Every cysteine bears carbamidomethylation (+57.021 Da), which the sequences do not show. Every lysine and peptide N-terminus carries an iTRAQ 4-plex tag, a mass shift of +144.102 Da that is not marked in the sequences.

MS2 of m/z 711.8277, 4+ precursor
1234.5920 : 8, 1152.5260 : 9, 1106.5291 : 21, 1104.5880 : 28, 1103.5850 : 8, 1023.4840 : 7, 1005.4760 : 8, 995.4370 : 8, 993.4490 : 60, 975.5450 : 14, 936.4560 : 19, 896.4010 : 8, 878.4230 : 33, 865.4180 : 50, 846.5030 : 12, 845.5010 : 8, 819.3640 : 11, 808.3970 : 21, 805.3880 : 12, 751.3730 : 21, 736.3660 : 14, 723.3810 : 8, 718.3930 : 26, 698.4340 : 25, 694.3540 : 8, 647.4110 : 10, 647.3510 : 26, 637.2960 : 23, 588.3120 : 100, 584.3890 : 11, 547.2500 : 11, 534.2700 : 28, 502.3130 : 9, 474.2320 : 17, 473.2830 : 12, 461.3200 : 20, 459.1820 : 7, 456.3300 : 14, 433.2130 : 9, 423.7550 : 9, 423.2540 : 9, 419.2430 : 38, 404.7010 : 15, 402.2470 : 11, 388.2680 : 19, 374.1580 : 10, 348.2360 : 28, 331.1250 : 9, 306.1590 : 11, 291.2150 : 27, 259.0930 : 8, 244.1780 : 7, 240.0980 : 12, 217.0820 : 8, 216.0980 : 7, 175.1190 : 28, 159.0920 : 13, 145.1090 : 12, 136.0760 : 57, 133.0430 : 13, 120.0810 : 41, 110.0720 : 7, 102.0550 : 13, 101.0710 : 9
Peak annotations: Imm-Q at 101.0710; Imm-E at 102.0550; Imm-C(cam) at 133.0430; Imm-Y at 136.0760; intact tag at 145.1090; y1 at 175.1190; int. QS at 216.0980; int. SE at 217.0820; b1 at 244.1780; y2 at 306.1590; int. QSD at 331.1250; b3 at 402.2470; y3 at 419.2430; int. QSDQ at 459.1820; b4 at 473.2830; y4 at 534.2700; b5 at 588.3120; y5 at 647.3510; y6 at 718.3930; a6 at 723.3810; b6 at 751.3730; b7 at 808.3970; b8 at 865.4180; y7 at 878.4230; b9 at 936.4560; y8 at 993.4490; b10-18 at 1005.4760; b10 at 1023.4840; y9 at 1106.5291; b11 at 1152.5260; y10 at 1234.5920
Potential peptides: {"VGTADYGGASEQSDQQLDCALDLMR": 0.99}
Elemental formula: C113[13C]3H186N33[15N]O45S2 | Precursor error: -0.2 ppm | Explained intensity: 59% | Backbone bonds with an ion: 20 of 24 | Observed mass: 2843.282 Da

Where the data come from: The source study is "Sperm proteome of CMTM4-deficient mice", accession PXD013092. The biological material was derived from Mus musculus. Recorded for this sample: material: sperm; itraq mix: Cmtm4 knockout and wild type. The protease used was trypsin. Instrument = Q Exactive.